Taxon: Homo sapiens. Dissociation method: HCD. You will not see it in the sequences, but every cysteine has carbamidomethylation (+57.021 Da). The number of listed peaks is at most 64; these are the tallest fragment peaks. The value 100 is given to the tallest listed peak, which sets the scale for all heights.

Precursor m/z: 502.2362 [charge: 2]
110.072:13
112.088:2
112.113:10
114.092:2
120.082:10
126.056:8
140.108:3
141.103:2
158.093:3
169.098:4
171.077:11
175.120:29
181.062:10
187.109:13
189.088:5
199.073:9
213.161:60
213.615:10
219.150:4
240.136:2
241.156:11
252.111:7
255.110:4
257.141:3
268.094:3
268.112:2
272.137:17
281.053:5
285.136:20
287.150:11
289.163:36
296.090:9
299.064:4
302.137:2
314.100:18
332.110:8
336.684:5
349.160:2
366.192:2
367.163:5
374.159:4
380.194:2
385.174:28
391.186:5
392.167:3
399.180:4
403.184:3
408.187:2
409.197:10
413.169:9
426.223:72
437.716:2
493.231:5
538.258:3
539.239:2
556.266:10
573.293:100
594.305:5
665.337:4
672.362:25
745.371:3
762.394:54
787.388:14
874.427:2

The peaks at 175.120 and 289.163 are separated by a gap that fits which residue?
Subtraction gives 114.043, which matches the residue mass of asparagine (N) (114.043).

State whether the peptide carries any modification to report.
No reportable modification.

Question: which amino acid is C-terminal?
R, arginine.

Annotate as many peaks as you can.
ion	m/z
y1	175.120
y2	289.163
y3	426.223
y4	573.293
y4 2+	287.150
y5	672.362
y5 2+	336.684
y6	787.388
y7	874.427
y7 2+	437.716
b3	332.110
y1-NH3	158.093
y2-NH3	272.137
y3-NH3	409.197
y4-NH3	556.266
b2-H2O	199.073
b3-H2O	314.100
b4-H2O	413.169
a2	189.088
prec-H2O 2+	493.231
int. HN	252.111
int. FH-CO	257.141
int. FH	285.136
int. SDV	302.137
int. FHN	399.180
immonium H	110.072
immonium R-NH3	112.088
immonium F	120.082

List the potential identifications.
1) ESDVFHNR: very high, 99%

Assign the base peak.
The ion y4 gives the peak at m/z 573.293; it corresponds to the last 4 residues (FHNR), charge 1+.

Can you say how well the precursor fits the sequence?
The calculated m/z comes out at 502.2332, for an error of +5.9 ppm.

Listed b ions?
b3.